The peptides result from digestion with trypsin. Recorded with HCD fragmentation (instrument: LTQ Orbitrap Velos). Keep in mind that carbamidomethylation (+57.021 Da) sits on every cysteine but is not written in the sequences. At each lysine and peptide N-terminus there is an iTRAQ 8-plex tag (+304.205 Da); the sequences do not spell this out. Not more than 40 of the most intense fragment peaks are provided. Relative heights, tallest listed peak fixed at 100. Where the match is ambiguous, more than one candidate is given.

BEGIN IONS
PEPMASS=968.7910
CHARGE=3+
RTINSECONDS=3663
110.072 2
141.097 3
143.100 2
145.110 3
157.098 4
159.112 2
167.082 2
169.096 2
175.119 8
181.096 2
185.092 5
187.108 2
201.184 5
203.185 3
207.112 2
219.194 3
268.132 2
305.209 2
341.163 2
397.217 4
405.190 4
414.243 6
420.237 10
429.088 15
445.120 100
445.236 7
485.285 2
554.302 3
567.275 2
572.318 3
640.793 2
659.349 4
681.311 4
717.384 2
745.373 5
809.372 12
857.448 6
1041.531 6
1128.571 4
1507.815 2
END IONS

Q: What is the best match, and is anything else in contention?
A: DM(+15.99)NQPSSSFFSVESPSPTSSAPAAR (prob. 99%)

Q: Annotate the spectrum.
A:
ion	m/z
b4	809.372
b1	420.237
y1	175.119
y4	414.243
y9	857.448
y11	1041.531
b4-CH4SO	745.373
y7	659.349
y4-NH3	397.217
b3	681.311
y12	1128.571
y6-H2O	554.302
y6	572.318
y5	485.285
b2	567.275
cleaved tag	305.209